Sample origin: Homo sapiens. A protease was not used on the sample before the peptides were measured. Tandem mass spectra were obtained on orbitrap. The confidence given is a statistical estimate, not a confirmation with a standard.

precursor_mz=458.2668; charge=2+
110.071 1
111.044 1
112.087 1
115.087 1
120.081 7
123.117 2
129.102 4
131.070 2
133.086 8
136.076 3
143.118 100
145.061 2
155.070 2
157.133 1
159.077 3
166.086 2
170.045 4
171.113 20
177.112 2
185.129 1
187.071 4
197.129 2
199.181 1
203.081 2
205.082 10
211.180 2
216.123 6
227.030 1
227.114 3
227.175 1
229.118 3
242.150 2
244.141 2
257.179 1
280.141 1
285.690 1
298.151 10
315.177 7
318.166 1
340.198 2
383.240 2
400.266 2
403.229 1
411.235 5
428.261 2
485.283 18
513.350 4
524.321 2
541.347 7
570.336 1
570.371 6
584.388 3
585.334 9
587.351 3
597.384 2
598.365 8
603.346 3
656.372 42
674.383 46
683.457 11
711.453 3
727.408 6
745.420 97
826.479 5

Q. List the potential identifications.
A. GLASRILDA, 0.99

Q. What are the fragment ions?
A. 112.087 Imm-R-17, 143.118 a2, 157.133 internal-LA-28, 159.077 internal-AS, 171.113 b2, 185.129 internal-LA, 187.071 y2-18, 199.181 internal-IL-28, 205.082 y2, 227.175 internal-IL, 229.118 internal-LD, 242.150 b3, 244.141 internal-SR, 315.177 internal-ASR, 318.166 y3, 428.261 internal-LASR, 485.283 b5, 570.371 a6, 587.351 y5, 598.365 b6, 656.372 y6-18, 674.383 y6, 683.457 a7, 711.453 b7, 727.408 y7-18, 745.420 y7, 826.479 b8

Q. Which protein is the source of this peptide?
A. Laminin subunit beta-3 (LAMB3, Q13751), residues 619 to 627.